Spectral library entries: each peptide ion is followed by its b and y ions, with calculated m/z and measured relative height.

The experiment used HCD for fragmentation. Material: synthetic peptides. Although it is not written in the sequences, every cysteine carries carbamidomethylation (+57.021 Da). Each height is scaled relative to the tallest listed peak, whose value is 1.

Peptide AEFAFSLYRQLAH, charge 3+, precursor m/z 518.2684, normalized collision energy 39
picco 156.0768 int. 1.00 <y1>
picco 201.0870 int. 0.41 <b2>
picco 227.1139 int. 0.21 <y2>
picco 987.5370 int. 0.17 <y8>
picco 787.4210 int. 0.11 <y6>
picco 494.2722 int. 0.08 <y8(2+)>
picco 567.8063 int. 0.08 <y9(2+)>
picco 1134.6055 int. 0.07 <y9>
picco 900.5050 int. 0.06 <y7>
picco 348.1554 int. 0.05 <b3>
picco 624.3576 int. 0.05 <y5>
picco 603.3250 int. 0.04 <y10(2+)>
picco 340.1979 int. 0.03 <y3>
picco 450.7561 int. 0.03 <y7(2+)>
picco 1205.6426 int. 0.03 <y10>
picco 394.2141 int. 0.02 <y6(2+)>
picco 468.2565 int. 0.01 <y4>
picco 676.8591 int. 0.01 <y11(2+)>

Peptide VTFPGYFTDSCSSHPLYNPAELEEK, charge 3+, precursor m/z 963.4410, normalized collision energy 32
picco 1302.6576 int. 1.00 <y11>
picco 815.4146 int. 0.80 <y7>
picco 518.2820 int. 0.49 <y4>
picco 1038.9625 int. 0.41 <y18(2+)>
picco 201.1234 int. 0.38 <b2>
picco 276.1554 int. 0.38 <y2>
picco 929.4575 int. 0.37 <y8>
picco 1112.4968 int. 0.36 <y19(2+)>
picco 1271.0656 int. 0.33 <y22(2+)>
picco 405.1980 int. 0.28 <y3>
picco 647.3246 int. 0.24 <y5>
picco 1092.5208 int. 0.24 <y9>
picco 1222.5392 int. 0.24 <y21(2+)>
picco 651.8325 int. 0.20 <y11(2+)>
picco 930.9253 int. 0.18 <y16(2+)>
picco 988.4387 int. 0.17 <y17(2+)>
picco 147.1128 int. 0.14 <y1>
picco 842.3590 int. 0.13 <b15(2+)>
picco 1439.7166 int. 0.10 <y12>
picco 1194.0284 int. 0.06 <y20(2+)>
picco 887.4092 int. 0.05 <y15(2+)>
picco 1205.6049 int. 0.05 <y10>
picco 1449.5991 int. 0.05 <b13>
picco 718.3618 int. 0.03 <y6>

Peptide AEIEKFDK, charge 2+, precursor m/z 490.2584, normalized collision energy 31
picco 779.4298 int. 1.00 <y6>
picco 201.0870 int. 0.78 <b2>
picco 666.3457 int. 0.62 <y5>
picco 409.2082 int. 0.47 <y3>
picco 537.3031 int. 0.45 <y4>
picco 390.2185 int. 0.31 <y6(2+)>
picco 147.1128 int. 0.20 <y1>
picco 262.1397 int. 0.17 <y2>
picco 454.7398 int. 0.10 <y7(2+)>
picco 833.4039 int. 0.10 <b7>
picco 908.4724 int. 0.10 <y7>
picco 314.1711 int. 0.08 <b3>

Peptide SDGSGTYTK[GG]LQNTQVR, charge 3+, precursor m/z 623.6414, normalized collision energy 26
picco 833.9290 int. 1.00 <y14(2+)>
picco 617.3365 int. 0.76 <y5>
picco 745.3951 int. 0.71 <y6>
picco 203.0663 int. 0.52 <b2>
picco 761.9023 int. 0.49 <y12(2+)>
picco 858.4792 int. 0.42 <y7>
picco 682.8677 int. 0.34 <y10(2+)>
picco 601.3360 int. 0.31 <y9(2+)>
picco 805.4183 int. 0.27 <y13(2+)>
picco 503.2936 int. 0.23 <y4>
picco 260.0877 int. 0.19 <b3>
picco 733.3915 int. 0.19 <y11(2+)>
picco 550.8122 int. 0.16 <y8(2+)>
picco 175.1190 int. 0.12 <y1>
picco 402.2459 int. 0.11 <y3>
picco 891.4424 int. 0.11 <y15(2+)>
picco 1011.4378 int. 0.11 <b9>
picco 347.1198 int. 0.10 <b4>
picco 274.1874 int. 0.09 <y2>
picco 1100.6171 int. 0.09 <y8>
picco 1201.6648 int. 0.07 <y9>
picco 373.2012 int. 0.06 <y6(2+)>
picco 1124.5219 int. 0.06 <b10>
picco 429.7432 int. 0.04 <y7(2+)>
picco 404.1412 int. 0.03 <b5>
picco 505.1889 int. 0.03 <b6>
picco 506.2225 int. 0.03 <b9(2+)>
picco 562.7646 int. 0.03 <b10(2+)>
picco 626.7938 int. 0.03 <b11(2+)>
picco 668.2522 int. 0.03 <b7>
picco 769.2999 int. 0.03 <b8>

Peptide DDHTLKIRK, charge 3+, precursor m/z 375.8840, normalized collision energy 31
picco 416.2980 int. 1.00 <y3>
picco 448.2954 int. 0.45 <y7(2+)>
picco 544.3929 int. 0.35 <y4>
picco 469.1678 int. 0.29 <b4>
picco 147.1128 int. 0.24 <y1>
picco 368.1201 int. 0.21 <b3>
picco 379.7660 int. 0.20 <y6(2+)>
picco 303.2139 int. 0.19 <y2>
picco 505.8089 int. 0.15 <y8(2+)>
picco 758.5247 int. 0.14 <y6>
picco 657.4770 int. 0.13 <y5>
picco 272.7001 int. 0.11 <y4(2+)>
picco 208.6526 int. 0.10 <y3(2+)>
picco 231.0612 int. 0.08 <b2>
picco 329.2421 int. 0.08 <y5(2+)>
picco 490.2696 int. 0.07 <b8(2+)>
picco 582.2518 int. 0.03 <b5>

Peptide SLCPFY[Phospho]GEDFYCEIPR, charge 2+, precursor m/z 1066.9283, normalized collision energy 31
picco 886.8549 int. 1.00 <y13(2+)>
picco 1285.5518 int. 0.46 <y10>
picco 272.1717 int. 0.38 <y2>
picco 966.8702 int. 0.20 <y14(2+)>
picco 1528.5814 int. 0.20 <y11>
picco 674.3290 int. 0.17 <y5>
picco 984.4608 int. 0.15 <y7>
picco 837.3923 int. 0.14 <y6>
picco 1099.4877 int. 0.13 <y8>
picco 385.2558 int. 0.12 <y3>
picco 1772.7026 int. 0.12 <y13>
picco 1228.5303 int. 0.10 <y9>
picco 175.1190 int. 0.06 <y1>
picco 361.1540 int. 0.06 <b3>
picco 201.1234 int. 0.05 <b2>
picco 838.3286 int. 0.03 <y12(2+)>

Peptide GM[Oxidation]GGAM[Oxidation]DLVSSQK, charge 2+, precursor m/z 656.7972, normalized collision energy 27
picco 1108.5303 int. 1.00 <y11>
picco 449.2354 int. 0.87 <y4>
picco 205.0641 int. 0.35 <b2>
picco 923.4503 int. 0.31 <y8>
picco 548.3038 int. 0.30 <y5>
picco 776.4149 int. 0.28 <y7>
picco 554.7688 int. 0.27 <y11(2+)>
picco 362.2034 int. 0.21 <y3>
picco 1051.5088 int. 0.17 <y10>
picco 661.3879 int. 0.16 <y6>
picco 994.4874 int. 0.15 <y9>
picco 628.2865 int. 0.13 <y12(2+)>
picco 864.3590 int. 0.13 <b9>
picco 262.0856 int. 0.12 <b3>
picco 147.1128 int. 0.10 <y1>
picco 765.2906 int. 0.09 <b8>
picco 390.1442 int. 0.07 <b5>
picco 462.2288 int. 0.07 <y8(2+)>
picco 275.1714 int. 0.06 <y2>
picco 319.1071 int. 0.06 <b4>
picco 497.7473 int. 0.05 <y9(2+)>
picco 652.2065 int. 0.05 <b7>
picco 537.1796 int. 0.04 <b6>
picco 951.3911 int. 0.03 <b10>
picco 1166.4817 int. 0.02 <b12>
picco 526.2581 int. 0.01 <y10(2+)>

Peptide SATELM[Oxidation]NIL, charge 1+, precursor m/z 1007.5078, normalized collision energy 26
picco 876.4131 int. 1.00 <b8>
picco 763.3291 int. 0.39 <b7>
picco 649.2861 int. 0.26 <b6>
picco 506.2643 int. 0.20 <y4>
picco 502.2508 int. 0.15 <b5>
picco 619.3484 int. 0.09 <y5>
picco 389.1667 int. 0.08 <b4>
picco 849.4387 int. 0.04 <y7>
picco 359.2289 int. 0.02 <y3>
picco 748.3909 int. 0.02 <y6>
picco 260.1241 int. 0.01 <b3>

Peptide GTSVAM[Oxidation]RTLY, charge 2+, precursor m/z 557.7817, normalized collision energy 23
picco 770.3865 int. 1.00 <y6>
picco 467.2448 int. 0.48 <b9(2+)>
picco 182.0812 int. 0.46 <y1>
picco 933.4822 int. 0.38 <b9>
picco 478.7471 int. 0.33 <y8(2+)>
picco 699.3494 int. 0.31 <y5>
picco 410.7027 int. 0.23 <b8(2+)>
picco 820.3982 int. 0.23 <b8>
picco 956.4870 int. 0.22 <y8>
picco 869.4550 int. 0.17 <y7>
picco 295.1652 int. 0.16 <y2>
picco 552.3140 int. 0.14 <y4>
picco 159.0764 int. 0.12 <b2>
picco 435.2311 int. 0.12 <y7(2+)>
picco 345.1768 int. 0.10 <b4>
picco 719.3505 int. 0.07 <b7>
picco 385.6969 int. 0.06 <y6(2+)>
picco 416.2140 int. 0.06 <b5>
picco 246.1084 int. 0.04 <b3>
picco 396.2129 int. 0.03 <y3>
picco 529.2710 int. 0.03 <y9(2+)>
picco 563.2494 int. 0.03 <b6>